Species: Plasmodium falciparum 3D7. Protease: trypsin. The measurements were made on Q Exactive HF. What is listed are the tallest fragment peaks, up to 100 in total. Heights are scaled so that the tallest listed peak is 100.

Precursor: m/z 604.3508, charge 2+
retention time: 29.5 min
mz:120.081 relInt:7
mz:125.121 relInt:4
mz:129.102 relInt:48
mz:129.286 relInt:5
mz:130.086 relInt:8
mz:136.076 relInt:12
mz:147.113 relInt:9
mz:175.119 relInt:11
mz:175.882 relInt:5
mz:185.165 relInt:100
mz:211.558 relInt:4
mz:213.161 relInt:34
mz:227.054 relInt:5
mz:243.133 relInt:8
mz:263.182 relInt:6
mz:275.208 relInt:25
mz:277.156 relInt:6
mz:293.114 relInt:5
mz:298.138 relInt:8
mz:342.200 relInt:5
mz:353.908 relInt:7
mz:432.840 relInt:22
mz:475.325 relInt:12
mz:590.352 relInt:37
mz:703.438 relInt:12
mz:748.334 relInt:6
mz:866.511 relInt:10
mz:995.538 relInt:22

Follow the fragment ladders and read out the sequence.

With m/z 604.3508 and charge 2+, the precursor has a neutral mass of 1206.687 Da.

y ladder as read from the C-terminus, with water plus a proton (19.018) as the base:
y1 147.113: +128.095 = K
y2 275.208: +128.095 = K
y4 475.325: +200.117 = possibly L/I + S, or T + V
y5 590.352: +115.027 = possibly D
y6 703.438: +113.086 = L/I
y7 866.511: +163.073 = Y
y8 995.538: +129.027 = E
Remainder from the last y ion to MH+: 212.16 = possibly L/I + V

From the N-terminus, the b series, with one proton (1.007) as its origin:
b2 213.161: +212.154 = possibly L/I + V
b3 342.200: +129.039 = E

Result: (212.154 Da)EYL(115.027 Da)(200.117 Da)KK, incomplete where a mass is shown. Mass does not tell L from I, so L stands for either.

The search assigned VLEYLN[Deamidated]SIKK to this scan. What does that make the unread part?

212.154 Da is VL, whose residues add up to 212.152.
115.027 Da is N[Deamidated], whose residues add up to 115.027.
200.117 Da is SI, whose residues add up to 200.116.
Peptide mass: 1206.686 Da (calculated).

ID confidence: 99%
Annotated peaks:
185.165,a(2)
129.102,y(1)-18
590.352,y(5)
213.161,b(2)
275.208,y(2)
995.538,y(8)
475.325,y(4)
136.076,imm. Y
703.438,y(6)
866.511,y(7)
147.113,y(1)
130.086,y(1)-17
243.133,int. LE
277.156,int. YL
342.200,b(3)
293.114,int. EY